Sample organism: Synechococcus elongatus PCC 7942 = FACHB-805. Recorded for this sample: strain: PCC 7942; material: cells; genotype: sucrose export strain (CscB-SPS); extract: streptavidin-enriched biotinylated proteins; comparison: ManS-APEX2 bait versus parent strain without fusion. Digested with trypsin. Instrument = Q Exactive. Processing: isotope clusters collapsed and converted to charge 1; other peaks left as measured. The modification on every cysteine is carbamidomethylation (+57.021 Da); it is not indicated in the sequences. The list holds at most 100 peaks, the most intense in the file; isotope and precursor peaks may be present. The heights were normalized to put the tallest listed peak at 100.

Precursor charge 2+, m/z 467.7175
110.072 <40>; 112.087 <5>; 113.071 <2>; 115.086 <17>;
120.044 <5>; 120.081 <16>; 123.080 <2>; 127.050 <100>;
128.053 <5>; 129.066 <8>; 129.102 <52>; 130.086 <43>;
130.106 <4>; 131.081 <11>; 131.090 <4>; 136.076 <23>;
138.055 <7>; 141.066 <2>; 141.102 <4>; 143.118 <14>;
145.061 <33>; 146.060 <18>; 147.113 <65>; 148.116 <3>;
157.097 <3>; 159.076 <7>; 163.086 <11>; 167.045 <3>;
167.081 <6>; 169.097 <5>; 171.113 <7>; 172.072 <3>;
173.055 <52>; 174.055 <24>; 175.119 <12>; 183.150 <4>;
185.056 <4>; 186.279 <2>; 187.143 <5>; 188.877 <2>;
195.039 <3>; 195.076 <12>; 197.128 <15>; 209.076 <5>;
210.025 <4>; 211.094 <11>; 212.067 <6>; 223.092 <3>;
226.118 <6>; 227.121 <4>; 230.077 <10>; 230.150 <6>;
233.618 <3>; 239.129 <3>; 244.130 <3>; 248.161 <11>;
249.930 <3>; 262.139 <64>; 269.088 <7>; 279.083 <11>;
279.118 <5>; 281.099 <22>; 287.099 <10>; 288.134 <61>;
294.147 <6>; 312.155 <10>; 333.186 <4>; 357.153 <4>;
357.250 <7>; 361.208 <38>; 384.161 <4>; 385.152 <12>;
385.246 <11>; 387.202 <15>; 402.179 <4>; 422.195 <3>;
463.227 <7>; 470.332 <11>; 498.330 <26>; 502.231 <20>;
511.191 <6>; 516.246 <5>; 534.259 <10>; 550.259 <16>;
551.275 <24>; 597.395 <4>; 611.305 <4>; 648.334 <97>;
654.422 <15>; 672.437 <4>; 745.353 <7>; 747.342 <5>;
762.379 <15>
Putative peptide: GDNPW[+3.9949]VDK
Certainty: fairly confident, 90%
Calculated mass: 933.4192 Da
Matched intensity: 42%
Bonds covered: 5 of 7
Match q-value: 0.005
Source protein: Elongation factor Tu (tuf, P33171)
Location: 191-198
Fragment assignments:
ion	m/z
y5+	648.334
y1+	147.113
y2+	262.139
y1-H2O+	129.102
b2+	173.055
y1-NH3+	130.086
y3+	361.208
a2+	145.061
int PW[+3.9949]VD	502.231
y6+	762.379
int PW[+3.9949]V	387.202
y4-NH3+	534.259
b3+	287.099
b3-H2O+	269.088
y6-NH3+	745.353
int NPW[+3.9949]	402.179
y1-NH3+ isotope	131.090
y1-H2O+ isotope	130.106
y2-H2O+	244.130
y1+ isotope	148.116